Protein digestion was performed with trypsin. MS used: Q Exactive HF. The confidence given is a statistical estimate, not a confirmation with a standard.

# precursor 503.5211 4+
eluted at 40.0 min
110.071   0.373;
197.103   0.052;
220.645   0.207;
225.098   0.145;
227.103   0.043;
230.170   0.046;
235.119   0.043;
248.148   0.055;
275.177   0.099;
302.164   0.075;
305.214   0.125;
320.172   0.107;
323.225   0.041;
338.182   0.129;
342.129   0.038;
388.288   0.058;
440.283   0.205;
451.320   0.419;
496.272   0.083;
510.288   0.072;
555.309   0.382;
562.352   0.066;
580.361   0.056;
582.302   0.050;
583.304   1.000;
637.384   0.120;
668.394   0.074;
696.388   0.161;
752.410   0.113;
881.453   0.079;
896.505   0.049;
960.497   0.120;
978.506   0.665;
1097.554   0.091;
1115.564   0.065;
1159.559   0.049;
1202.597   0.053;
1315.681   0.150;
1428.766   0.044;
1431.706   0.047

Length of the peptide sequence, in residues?
It has 12 residues.

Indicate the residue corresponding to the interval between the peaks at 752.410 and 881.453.
The residue mass of glutamate (E) is 129.043, which matches the gap of 129.043.

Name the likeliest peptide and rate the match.
1) (tmtpro)-DYILSHPEDGEK(tmtpro) (0.99)

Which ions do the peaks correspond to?
451.320 y1 +K(tmtpro)
580.361 y2 +E
637.384 y3 +G
752.410 y4 +D
881.453 y5 +E
978.506 y6 +P
1115.564 y7 +H
1202.597 y8 +S
1315.681 y9 +L
1428.766 y10 +I
583.304 b2 +(tmtpro)-DY
696.388 b3 +I
896.505 b5 +LS
1431.706 b10
562.352 y2-H2O
960.497 y6-H2O
1097.554 y7-H2O
555.309 a2
668.394 a3
197.103 internal-SH-CO
225.098 internal-SH
227.103 internal-PE
235.119 internal-HP
320.172 internal-LSH-H2O
338.182 internal-LSH
342.129 internal-PED
110.071 immonium H
305.214 whole tag

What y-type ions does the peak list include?
y1, y2, y3, y4, y5, y6, y7, y8, y9 and y10.

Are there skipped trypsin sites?
None.

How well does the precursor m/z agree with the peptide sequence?
Theoretical m/z 503.5212; mass error -0.1 ppm.